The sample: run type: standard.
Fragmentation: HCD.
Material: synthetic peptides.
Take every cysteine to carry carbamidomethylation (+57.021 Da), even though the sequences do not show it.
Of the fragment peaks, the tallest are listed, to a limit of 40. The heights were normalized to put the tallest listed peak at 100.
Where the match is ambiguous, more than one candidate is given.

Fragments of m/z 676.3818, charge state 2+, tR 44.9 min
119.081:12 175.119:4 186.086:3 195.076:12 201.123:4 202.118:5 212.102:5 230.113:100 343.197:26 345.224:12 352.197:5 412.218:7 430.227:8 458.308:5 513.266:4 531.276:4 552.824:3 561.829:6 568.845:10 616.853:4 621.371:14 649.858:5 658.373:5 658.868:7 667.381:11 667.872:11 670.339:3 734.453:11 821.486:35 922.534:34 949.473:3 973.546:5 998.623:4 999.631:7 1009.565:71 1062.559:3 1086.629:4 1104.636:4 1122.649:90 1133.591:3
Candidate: TQLSTSLYIGLR
Assignment confidence: very strong
Intensity explained: 84% | Backbone bonds with an ion: 9 of 11 | Neutral mass: 1350.749 Da | Order not fixed by the main ion series: T1-Q2, G10-L11
Ion assignments: 175.119 is y1; 201.123 is LS internal; 202.118 is a2; 212.102 is b2-H2O; 230.113 is b2; 343.197 is b3; 345.224 is y3; 412.218 is b4-H2O; 430.227 is b4; 458.308 is y4; 513.266 is b5-H2O; 531.276 is b5; 552.824 is y10-H2O^2; 561.829 is y10^2; 616.853 is y11-H2O^2; 621.371 is y5; 667.381 is prec-H2O^2; 667.872 is prec-NH3^2; 734.453 is y6; 821.486 is y7; 922.534 is y8; 1009.565 is y9; 1104.636 is y10-H2O; 1122.649 is y10